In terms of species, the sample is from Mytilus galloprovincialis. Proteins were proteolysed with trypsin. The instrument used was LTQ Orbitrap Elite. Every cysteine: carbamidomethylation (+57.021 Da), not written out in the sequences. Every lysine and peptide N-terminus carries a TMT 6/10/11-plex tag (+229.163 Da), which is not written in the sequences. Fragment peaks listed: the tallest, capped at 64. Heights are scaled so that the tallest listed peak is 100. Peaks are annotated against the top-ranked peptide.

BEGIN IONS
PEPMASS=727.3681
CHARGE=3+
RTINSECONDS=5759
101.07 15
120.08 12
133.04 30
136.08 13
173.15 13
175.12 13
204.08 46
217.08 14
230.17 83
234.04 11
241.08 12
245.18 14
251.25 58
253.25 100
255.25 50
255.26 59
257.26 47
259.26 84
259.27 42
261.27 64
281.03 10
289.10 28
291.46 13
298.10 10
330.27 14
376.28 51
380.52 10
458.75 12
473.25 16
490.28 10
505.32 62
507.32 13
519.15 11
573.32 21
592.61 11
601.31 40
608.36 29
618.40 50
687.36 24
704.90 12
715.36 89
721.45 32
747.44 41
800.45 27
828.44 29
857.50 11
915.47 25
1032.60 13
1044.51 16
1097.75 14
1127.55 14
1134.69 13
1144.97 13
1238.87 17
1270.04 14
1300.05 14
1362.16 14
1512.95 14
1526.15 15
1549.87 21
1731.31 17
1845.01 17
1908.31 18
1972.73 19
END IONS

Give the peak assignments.
376.28 (y(1)); 505.32 (y(2)); 618.40 (y(3)); 747.44 (y(4)); 473.25 (b(2)); 601.31 (b(3)); 715.36 (b(4)); 828.44 (b(5)); 915.47 (b(6)); 1044.51 (b(7)); 857.50 (y(5)-H2O); 1127.55 (b(8)-H2O); 573.32 (a(3)); 687.36 (a(4)); 800.45 (a(5)); 101.07 (imm Q); 133.04 (imm C(cam)); 230.17 (intact tag)

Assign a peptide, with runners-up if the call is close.
1. ENQNLSETCQEIEK [near certain]

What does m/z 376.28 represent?
Ion: y(1). m/z: 376.28. Corresponds to the last residue (K), charge 1+.